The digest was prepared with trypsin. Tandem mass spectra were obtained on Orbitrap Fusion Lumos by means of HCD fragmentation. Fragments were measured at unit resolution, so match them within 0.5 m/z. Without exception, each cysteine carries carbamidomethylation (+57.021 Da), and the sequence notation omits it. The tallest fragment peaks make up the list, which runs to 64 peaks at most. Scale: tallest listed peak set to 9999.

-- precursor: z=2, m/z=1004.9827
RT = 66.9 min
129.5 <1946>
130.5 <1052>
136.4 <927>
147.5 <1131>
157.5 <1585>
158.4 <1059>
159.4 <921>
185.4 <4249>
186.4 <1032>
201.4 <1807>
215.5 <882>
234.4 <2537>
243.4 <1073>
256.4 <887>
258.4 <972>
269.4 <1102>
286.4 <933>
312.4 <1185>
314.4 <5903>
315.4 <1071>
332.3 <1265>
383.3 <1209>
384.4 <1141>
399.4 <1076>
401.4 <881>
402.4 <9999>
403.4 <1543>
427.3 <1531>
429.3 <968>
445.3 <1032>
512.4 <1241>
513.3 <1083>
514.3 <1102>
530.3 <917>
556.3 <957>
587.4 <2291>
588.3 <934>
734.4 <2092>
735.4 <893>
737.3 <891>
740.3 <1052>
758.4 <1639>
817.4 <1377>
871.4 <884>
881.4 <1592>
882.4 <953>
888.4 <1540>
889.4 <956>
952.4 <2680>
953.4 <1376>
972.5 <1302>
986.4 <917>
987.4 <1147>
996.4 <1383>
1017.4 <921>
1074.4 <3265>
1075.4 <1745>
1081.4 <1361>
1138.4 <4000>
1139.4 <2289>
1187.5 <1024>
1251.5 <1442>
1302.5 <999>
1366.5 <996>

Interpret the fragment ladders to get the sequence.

The 2+ precursor ion, m/z 1004.9827, has neutral mass 2007.951 Da.

y ions, from the C-terminus, starting at water plus a proton (19.018):
y 402.4: +383.4 = a gap (residues unknown)
y 530.3: +127.9 = K/Q
y 587.4: +57.1 = G
y 734.4: +147.0 = F
y 881.4: +147.0 = perhaps F, or M(+15.99)
y 952.4: +71.0 = A
y 1081.4: +129.0 = E
y 1138.4: +57.0 = G
y 1251.5: +113.1 = L/I
y 1366.5: +115.0 = D
Taking the last y ion from MH+ leaves 642.5 = a gap (residues unknown)

b ions in order from the N-terminus, measured from a proton (1.007):
b2 185.4: +184.4 = a gap that fits A + L/I, or P + S (order open)
b3 314.4: +129.0 = E
b4 427.3: +112.9 = L/I
b5 514.3: +87.0 = S
b7 758.4: +244.1 = a gap that fits D + E, or F + P, or L/I + M, or M(+15.99) + P (order open)
b8 871.4: +113.0 = L/I

From b 514.3, y 1366.5 and the neutral mass: 129.2 = E

That gives [184.4]ELSEDLGEA[147.0]FG(K/Q)[383.4]; these steps do not settle the rest. L is written for L/I.

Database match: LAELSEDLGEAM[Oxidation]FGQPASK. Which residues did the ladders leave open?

The gap of 184.4 is LA, calculated 184.121.
The gap of 147.0 is M[Oxidation], calculated 147.035.
The gap of 383.4 is PASK, calculated 383.217.
Peptide mass: 2007.946 Da (calculated).

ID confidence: confident, 99%
What each peak is:
ion	m/z
b2	185.4
b3	314.4
y4	402.4
y4 iso1	403.4
b4	427.3
y5-18	512.4
b5	514.3
y5	530.3
y6	587.4
y6 iso1	588.3
y7	734.4
y7 iso1	735.4
b7-18	740.3
b7	758.4
b8	871.4
y8	881.4
y8 iso1	882.4
y9	952.4
y9 iso1	953.4
y10	1081.4
y11	1138.4
y11 iso1	1139.4
y12	1251.5
y13	1366.5